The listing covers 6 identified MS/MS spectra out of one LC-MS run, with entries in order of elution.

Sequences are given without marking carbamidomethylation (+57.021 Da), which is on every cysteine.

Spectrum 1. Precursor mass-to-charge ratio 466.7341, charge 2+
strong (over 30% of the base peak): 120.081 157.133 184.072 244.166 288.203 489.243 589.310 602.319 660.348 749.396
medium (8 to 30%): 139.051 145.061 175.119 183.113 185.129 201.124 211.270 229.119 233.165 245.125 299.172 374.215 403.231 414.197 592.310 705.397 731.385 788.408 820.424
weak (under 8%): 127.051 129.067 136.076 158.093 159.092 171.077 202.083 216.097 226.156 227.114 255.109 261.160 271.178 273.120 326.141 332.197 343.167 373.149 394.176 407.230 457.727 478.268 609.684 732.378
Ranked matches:
1) GSGAAWDLR | secure
Calculated mass: 931.4512 Da
From protein: NADH-quinone oxidoreductase subunit D (nuoD, Q57DU8)
What each peak is:
| m/z | ion |
|---|---|
| 288.20 | y2 |
| 660.35 | y5 |
| 589.31 | y4 |
| 184.07 | b3-H2O |
| 175.12 | y1 |
| 788.41 | y7 |
| 403.23 | y3 |
| 731.39 | y6 |
| 145.06 | b2 |
| 245.13 | a4 |
| 159.09 | Imm-W |
| 271.18 | y2-NH3 |
| 202.08 | b3 |
| 158.09 | y1-NH3 |
| 127.05 | b2-H2O |
| 373.15 | AWD internal |
| 457.73 | parent-H2O^2 |
| 216.10 | SGA internal |
| 255.11 | b4-H2O |
| 273.12 | b4 |
Likely co-fragmented peptide: AIFIDQAR (2+), giving b2 185.13, b3 332.20, y3 374.22, y4 489.24, y6 749.40

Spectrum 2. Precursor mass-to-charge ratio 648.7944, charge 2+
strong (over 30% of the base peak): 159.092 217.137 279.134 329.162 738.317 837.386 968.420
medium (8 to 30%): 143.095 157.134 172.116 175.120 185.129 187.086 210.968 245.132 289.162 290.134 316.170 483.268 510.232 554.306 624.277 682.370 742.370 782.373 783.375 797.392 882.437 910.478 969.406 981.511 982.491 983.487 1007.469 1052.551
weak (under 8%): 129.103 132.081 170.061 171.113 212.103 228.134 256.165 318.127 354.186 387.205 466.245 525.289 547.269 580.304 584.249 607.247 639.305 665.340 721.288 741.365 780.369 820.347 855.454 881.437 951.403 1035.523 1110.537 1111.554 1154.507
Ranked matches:
1) AAWMVNNGYDR | secure
Calculated mass: 1295.5717 Da
From protein: Oxidoreductase, FMN-binding (BruAb2_0331, Q579C2)
What each peak is:
| m/z | ion |
|---|---|
| 159.09 | Imm-W |
| 837.39 | y7 |
| 968.42 | y8 |
| 738.32 | y6 |
| 329.16 | b3 |
| 175.12 | y1 |
| 624.28 | y5 |
| 290.13 | WM-CO internal |
| 510.23 | y4 |
| 1154.51 | y9 |
| 721.29 | y6-NH3 |
| 318.13 | WM internal |
| 607.25 | y5-NH3 |
| 951.40 | y8-NH3 |

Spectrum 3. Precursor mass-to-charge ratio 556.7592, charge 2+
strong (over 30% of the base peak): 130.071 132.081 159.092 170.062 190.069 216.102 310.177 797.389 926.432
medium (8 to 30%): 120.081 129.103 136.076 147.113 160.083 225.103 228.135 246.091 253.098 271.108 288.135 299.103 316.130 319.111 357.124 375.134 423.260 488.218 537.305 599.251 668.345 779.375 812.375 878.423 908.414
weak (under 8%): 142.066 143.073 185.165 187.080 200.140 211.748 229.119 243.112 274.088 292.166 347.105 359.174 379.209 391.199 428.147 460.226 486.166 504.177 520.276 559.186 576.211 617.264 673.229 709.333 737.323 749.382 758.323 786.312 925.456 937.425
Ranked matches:
1) WEEMNLYK | secure
Calculated mass: 1111.5008 Da
From protein: Isoleucine--tRNA ligase (ileS, P0C123)
What each peak is:
| m/z | ion |
|---|---|
| 159.09 | Imm-W |
| 926.43 | y7 |
| 310.18 | y2 |
| 797.39 | y6 |
| 537.31 | y4 |
| 147.11 | y1 |
| 136.08 | Imm-Y |
| 668.35 | y5 |
| 357.12 | EMN-H2O internal |
| 129.10 | y1-H2O |
| 375.13 | EMN internal |
| 423.26 | y3 |
| 908.41 | y7-H2O |
| 288.14 | a2 |
| 779.38 | y6-H2O |
| 316.13 | b2 |
| 488.22 | EMNL internal |
| 359.17 | MNL internal |
| 786.31 | b6-NH3 |
| 504.18 | EEMN internal |
| 520.28 | y4-NH3 |
| 673.23 | b5-NH3 |
| 292.17 | y2-H2O |
| 576.21 | b4 |
| 391.20 | NLY internal |

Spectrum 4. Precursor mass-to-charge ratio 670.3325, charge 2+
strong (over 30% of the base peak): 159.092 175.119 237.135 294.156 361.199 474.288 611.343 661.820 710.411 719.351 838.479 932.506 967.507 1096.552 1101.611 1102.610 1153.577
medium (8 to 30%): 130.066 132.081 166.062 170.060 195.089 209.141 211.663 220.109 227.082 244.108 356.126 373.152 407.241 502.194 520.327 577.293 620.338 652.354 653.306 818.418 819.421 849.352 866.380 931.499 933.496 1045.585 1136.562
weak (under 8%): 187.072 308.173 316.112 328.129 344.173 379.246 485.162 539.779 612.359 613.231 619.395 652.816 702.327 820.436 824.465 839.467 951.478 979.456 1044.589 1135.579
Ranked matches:
1) WGEEQVHIWR | secure
Calculated mass: 1338.6469 Da
From protein: 2,3-bisphosphoglycerate-dependent phosphoglycerate mutase (gpmA, Q576R3)
What each peak is:
| m/z | ion |
|---|---|
| 159.09 | Imm-W |
| 661.82 | parent-NH3^2 |
| 611.34 | y4 |
| 1153.58 | y9 |
| 361.20 | y2 |
| 710.41 | y5 |
| 474.29 | y3 |
| 175.12 | y1 |
| 967.51 | y7 |
| 838.48 | y6 |
| 1096.55 | y8 |
| 577.29 | y9^2 |
| 244.11 | b2 |
| 373.15 | b3 |
| 866.38 | b7 |
| 849.35 | b7-NH3 |
| 502.19 | b4 |
| 1136.56 | y9-NH3 |
| 979.46 | b8 |
| 539.78 | y8-H2O^2 |
| 1135.58 | y9-H2O |
| 187.07 | GE internal |
| 344.17 | y2-NH3 |
| 316.11 | GEE internal |
| 613.23 | b5-NH3 |
Likely co-fragmented peptide: VHGILVPGGFGER (2+), giving b2 237.14, b3 294.16, b4 407.24, b5 520.33, b6 619.40, y7 719.35, y8 818.42, y9 931.50, y10 1044.59, y11 1101.61

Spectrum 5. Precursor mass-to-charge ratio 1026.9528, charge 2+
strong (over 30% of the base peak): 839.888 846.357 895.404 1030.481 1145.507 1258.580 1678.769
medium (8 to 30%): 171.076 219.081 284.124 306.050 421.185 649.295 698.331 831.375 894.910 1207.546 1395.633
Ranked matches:
1) DMQPGEHLDAIGQYCYR | probable
Calculated mass: 2051.8829 Da
From protein: Hypothetical oxidoreductase (BruAb2_0263, Q579I6)
What each peak is:
| m/z | ion |
|---|---|
| 839.89 | y14^2 |
| 1145.51 | y9 |
| 1030.48 | y8 |
| 846.36 | y6 |
| 1678.77 | y14 |
| 895.40 | y15-NH3^2 |
| 219.08 | a2 |
| 831.38 | y14-NH3^2 |
| 1207.55 | b11 |
| 894.91 | y15-H2O^2 |
| 649.30 | PGEHLD internal |
| 698.33 | y11^2 |
| 421.19 | PGEH internal |
| 284.12 | PGE internal |

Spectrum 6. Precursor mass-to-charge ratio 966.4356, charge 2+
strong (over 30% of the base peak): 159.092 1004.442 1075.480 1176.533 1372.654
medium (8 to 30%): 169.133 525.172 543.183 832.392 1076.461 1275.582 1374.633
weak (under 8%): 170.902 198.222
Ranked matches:
1) WSNGDPVTAGDFEFSFR | probable
Calculated mass: 1930.8486 Da
From protein: Oligopeptide ABC transporter, periplasmic oligopeptide-binding protein (BruAb2_0685, Q577U2)
What each peak is:
| m/z | ion |
|---|---|
| 1372.65 | y12 |
| 1176.53 | y10 |
| 1004.44 | y8 |
| 159.09 | Imm-W |
| 1075.48 | y9 |
| 832.39 | y6 |
| 543.18 | b5-NH3 |
| 1275.58 | y11 |

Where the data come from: Derived from Brucella abortus. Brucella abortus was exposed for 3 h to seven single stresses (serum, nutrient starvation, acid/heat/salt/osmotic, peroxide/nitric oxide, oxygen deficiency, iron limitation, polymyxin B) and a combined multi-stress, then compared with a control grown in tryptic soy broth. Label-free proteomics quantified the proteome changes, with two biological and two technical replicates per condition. Sample details: strain: 104-M; material: cells. Digestion protease: trypsin. The instrument in this experiment was Q Exactive.